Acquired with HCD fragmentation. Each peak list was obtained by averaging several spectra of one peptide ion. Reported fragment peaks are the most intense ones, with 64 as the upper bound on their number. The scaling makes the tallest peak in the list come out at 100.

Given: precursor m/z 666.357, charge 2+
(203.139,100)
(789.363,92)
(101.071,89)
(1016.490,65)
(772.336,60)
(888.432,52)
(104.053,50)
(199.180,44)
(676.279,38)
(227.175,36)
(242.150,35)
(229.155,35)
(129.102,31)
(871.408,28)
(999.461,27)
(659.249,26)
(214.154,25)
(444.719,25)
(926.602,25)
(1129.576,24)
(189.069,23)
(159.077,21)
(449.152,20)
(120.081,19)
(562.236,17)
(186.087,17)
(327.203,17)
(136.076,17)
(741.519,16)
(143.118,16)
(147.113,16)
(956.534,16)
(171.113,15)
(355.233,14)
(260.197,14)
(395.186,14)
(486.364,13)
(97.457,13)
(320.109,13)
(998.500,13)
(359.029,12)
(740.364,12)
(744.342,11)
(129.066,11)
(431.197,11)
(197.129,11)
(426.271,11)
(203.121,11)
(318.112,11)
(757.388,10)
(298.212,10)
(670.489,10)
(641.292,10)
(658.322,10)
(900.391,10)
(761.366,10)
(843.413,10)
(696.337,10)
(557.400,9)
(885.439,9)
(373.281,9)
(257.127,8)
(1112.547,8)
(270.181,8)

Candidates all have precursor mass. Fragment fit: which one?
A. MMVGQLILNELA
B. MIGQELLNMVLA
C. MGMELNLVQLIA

C
Matched fragment ions of the b and y series: 2 for A, 2 for B and 10 for C.

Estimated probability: 0.99
Peak identities:
203.139  y2
189.069  b2
320.109  b3
449.152  b4
562.236  b5
676.279  b6
789.363  b7
888.432  b8
1016.490  b9
1129.576  b10
298.212  y3-H2O
426.271  y4-H2O
659.249  b6-NH3
772.336  b7-NH3
871.408  b8-NH3
999.461  b9-NH3
1112.547  b10-NH3
761.366  a7
199.180  int(LI-CO)
214.154  int(QL-CO)
227.175  int(LI)
242.150  int(QL)
318.112  int(GME)
327.203  int(NLV)
355.233  int(QLI)
431.197  int(GMEL)
101.071  imm Q
104.053  imm M